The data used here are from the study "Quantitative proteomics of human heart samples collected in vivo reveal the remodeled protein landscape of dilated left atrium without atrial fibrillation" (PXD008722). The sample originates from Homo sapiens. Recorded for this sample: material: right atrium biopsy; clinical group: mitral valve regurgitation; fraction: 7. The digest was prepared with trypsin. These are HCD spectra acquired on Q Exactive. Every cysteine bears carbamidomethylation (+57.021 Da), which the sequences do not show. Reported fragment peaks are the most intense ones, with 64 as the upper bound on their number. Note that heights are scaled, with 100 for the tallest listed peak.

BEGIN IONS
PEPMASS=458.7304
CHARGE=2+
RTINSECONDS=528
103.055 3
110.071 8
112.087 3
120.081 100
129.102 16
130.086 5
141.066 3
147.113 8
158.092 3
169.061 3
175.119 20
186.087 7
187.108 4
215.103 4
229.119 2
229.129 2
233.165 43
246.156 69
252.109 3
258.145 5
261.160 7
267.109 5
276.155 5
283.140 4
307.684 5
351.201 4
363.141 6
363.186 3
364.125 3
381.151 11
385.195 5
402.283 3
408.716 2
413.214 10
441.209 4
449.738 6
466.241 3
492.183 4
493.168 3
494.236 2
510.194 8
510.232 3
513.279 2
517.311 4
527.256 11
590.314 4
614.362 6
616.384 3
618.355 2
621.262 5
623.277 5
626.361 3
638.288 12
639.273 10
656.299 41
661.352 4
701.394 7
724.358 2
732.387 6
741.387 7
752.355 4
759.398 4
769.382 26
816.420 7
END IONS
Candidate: FLENHEK [confident]
Molecular formula: C41H61N11O13 | Calculated mass: 915.4450 Da | Share of listed intensity explained: 60% | Bond coverage: 6 of 6 | Source protein: Pre-mRNA-processing factor 40 homolog A (PRPF40A, O75400) | Position in protein: 470-476 | Residues the ladder does not order: none
Peaks accounted for:
147.113	y_1+
276.155	y_2+
413.214	y_3+
527.256	y_4+
656.299	y_5+
769.382	y_6+
385.195	y_6++
261.160	b_2+
129.102	y_1-H2O+
130.086	y_1-NH3+
258.145	y_2-H2O+
510.232	y_4-NH3+
638.288	y_5-H2O+
639.273	y_5-NH3+
752.355	y_6-NH3+
233.165	a_2+
252.109	int NH
267.109	int HE
363.141	int ENH-H2O
381.151	int ENH
494.236	int LENH
510.194	int ENHE
110.071	immonium H
120.081	immonium F